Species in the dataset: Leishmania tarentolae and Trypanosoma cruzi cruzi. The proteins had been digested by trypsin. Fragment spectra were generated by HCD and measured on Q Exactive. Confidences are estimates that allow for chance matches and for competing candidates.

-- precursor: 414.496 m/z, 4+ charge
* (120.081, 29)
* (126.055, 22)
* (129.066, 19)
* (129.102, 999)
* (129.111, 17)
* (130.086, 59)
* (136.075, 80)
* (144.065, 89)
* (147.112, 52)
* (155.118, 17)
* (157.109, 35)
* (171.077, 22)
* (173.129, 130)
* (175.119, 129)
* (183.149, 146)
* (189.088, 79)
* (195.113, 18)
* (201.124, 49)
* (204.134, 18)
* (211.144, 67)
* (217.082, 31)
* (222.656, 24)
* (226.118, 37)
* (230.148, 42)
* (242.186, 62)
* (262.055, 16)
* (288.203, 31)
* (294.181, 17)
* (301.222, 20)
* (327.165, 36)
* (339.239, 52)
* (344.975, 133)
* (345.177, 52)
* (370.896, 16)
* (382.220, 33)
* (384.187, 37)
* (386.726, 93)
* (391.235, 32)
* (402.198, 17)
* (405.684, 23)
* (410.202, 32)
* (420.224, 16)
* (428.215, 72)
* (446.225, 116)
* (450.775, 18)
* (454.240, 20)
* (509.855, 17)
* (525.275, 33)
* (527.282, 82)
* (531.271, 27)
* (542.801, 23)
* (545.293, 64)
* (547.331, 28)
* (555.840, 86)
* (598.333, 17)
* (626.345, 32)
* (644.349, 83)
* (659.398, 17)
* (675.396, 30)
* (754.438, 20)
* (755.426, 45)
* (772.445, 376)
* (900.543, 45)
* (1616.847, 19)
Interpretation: DTKTVPLKPQRPFK
Conf.: secure, 99%
Modifications: none
Calculated mass: 1653.9566 Da
Matched intensity: 61%
Backbone bonds with an ion: 11 of 13
Measured neutral mass: 1653.955 Da
Specificity: one end was not made by the enzyme
Annotated peaks:
147.11 → y1
294.18 → y2
391.24 → y3
547.33 → y4
675.40 → y5
772.45 → y6
386.73 → y6^2
900.54 → y7
450.78 → y7^2
555.84 → y9^2
370.90 → y9^3
217.08 → b2
345.18 → b3
446.23 → b4
545.29 → b5
755.43 → b7
129.10 → y1-H2O
130.09 → y1-NH3
327.17 → b3-H2O
428.22 → b4-H2O
527.28 → b5-H2O
189.09 → a2
339.24 → int PLK
382.22 → int PQR
626.35 → int PQRPF
120.08 → immonium F